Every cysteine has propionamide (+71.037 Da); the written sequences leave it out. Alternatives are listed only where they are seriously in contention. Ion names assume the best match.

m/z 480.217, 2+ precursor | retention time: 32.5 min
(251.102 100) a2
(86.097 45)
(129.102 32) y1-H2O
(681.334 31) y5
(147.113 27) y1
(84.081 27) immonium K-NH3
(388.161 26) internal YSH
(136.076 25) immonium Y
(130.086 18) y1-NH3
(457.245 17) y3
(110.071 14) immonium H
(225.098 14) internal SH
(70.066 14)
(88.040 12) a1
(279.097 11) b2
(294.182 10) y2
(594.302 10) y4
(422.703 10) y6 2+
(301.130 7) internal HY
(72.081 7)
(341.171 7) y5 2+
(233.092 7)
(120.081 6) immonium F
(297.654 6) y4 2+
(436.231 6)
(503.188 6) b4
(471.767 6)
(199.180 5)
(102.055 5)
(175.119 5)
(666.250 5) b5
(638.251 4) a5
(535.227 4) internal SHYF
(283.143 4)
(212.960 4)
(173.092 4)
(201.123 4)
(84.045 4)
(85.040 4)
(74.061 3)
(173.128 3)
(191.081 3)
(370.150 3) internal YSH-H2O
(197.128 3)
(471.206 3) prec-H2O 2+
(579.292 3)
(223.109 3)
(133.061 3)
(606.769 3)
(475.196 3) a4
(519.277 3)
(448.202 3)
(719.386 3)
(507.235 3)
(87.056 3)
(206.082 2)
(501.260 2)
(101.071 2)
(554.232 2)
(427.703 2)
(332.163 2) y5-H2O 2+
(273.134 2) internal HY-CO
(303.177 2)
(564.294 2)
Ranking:
* DYSHYFK, very high, 99%
Mods: none
Bond coverage: 6 of 6
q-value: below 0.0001
Neutral mass: 958.419 Da
Order not fixed by the main ion series: none

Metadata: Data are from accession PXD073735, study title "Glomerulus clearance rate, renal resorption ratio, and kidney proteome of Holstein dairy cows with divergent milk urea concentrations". The sample derives from Bos taurus. Conditions of this sample: strain: German Holstein; material: kidney cortex and medulla; medium: total mixed ration, 15% crude protein. The proteins were cleaved with trypsin. Instrument of acquisition: Q Exactive HF.